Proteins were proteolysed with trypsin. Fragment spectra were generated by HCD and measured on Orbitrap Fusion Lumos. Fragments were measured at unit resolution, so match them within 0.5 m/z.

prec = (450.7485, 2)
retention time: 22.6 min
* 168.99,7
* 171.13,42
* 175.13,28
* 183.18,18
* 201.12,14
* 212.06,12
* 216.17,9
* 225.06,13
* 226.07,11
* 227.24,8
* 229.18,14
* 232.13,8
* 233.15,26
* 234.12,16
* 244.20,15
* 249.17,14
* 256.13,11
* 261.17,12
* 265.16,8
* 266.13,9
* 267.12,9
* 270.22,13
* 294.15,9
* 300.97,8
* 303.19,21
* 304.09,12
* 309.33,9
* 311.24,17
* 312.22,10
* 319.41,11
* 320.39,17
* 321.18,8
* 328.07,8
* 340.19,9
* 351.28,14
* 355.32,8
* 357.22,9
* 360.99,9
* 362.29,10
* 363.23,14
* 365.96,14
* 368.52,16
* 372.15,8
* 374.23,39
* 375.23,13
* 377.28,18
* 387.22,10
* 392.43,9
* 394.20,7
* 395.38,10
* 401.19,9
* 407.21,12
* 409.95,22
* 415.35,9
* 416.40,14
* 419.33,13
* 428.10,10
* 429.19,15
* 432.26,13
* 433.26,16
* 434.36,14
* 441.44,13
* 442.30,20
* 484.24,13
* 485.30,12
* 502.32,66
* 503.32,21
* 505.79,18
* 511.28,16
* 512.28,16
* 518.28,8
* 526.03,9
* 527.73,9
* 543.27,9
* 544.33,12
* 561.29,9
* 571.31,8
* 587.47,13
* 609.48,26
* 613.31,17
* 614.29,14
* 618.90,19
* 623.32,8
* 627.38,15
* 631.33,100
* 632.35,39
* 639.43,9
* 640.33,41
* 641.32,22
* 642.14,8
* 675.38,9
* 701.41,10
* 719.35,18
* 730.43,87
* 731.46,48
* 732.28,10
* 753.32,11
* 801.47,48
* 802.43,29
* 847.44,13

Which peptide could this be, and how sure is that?
VAVEQAAGR - 99%

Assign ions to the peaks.
631.33 y6
730.43 y7
502.32 y5
801.47 y8
731.46 y7 M+1
171.13 b2
632.35 y6 M+1
374.23 y4
802.43 y8 M+1
175.13 y1
303.19 y3
503.32 y5 M+1
270.22 b3
375.23 y4 M+1
232.13 y2